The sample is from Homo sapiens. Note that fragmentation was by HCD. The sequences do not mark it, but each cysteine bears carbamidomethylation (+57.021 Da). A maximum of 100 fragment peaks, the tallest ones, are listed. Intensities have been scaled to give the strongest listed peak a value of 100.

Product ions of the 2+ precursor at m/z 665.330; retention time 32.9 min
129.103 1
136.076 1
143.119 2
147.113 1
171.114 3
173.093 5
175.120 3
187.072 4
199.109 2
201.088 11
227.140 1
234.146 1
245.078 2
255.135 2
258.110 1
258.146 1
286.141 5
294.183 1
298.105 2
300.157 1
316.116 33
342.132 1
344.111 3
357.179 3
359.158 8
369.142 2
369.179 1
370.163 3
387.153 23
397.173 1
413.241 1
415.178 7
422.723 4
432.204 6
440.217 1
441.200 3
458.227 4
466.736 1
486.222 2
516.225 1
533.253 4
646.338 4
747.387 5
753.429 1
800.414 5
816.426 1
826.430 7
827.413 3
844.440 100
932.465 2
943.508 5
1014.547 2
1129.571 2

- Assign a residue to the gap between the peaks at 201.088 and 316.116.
  Between the peaks lies a gap of 115.028, matching aspartate (D), for which the residue mass is 115.027.

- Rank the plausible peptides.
  1. AEDAVPTLTPCR	0.99

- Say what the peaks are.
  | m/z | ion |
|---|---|
| 844.440 | y7 |
| 316.116 | b3 |
| 387.153 | b4 |
| 201.088 | b2 |
| 359.158 | a4 |
| 415.178 | y3-NH3 |
| 826.430 | y7-H2O |
| 432.204 | y3 |
| 286.141 | internal-DAV |
| 173.093 | a2 |
| 747.387 | y6 |
| 943.508 | y8 |
| 458.227 | a5 |
| 533.253 | y4 |
| 422.723 | y7++ |
| 187.072 | internal-DA |
| 646.338 | y5 |
| 171.114 | internal-AV |
| 827.413 | y7-NH3 |
| 175.120 | y1 |
| 143.119 | internal-AV-CO |
| 1129.571 | y10 |
| 245.078 | internal-ED |
| 298.105 | b3-H2O |
| 199.109 | internal-PT |
| 486.222 | b5 |
| 1014.547 | y9 |
| 369.142 | b4-H2O |
| 413.241 | internal-PTLT |
| 516.225 | y4-NH3 |

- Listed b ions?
  b2, b3, b4 and b5.

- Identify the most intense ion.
  For m/z 844.440, the assignment is y7: the last 7 residues (PTLTPCR), charge 1+.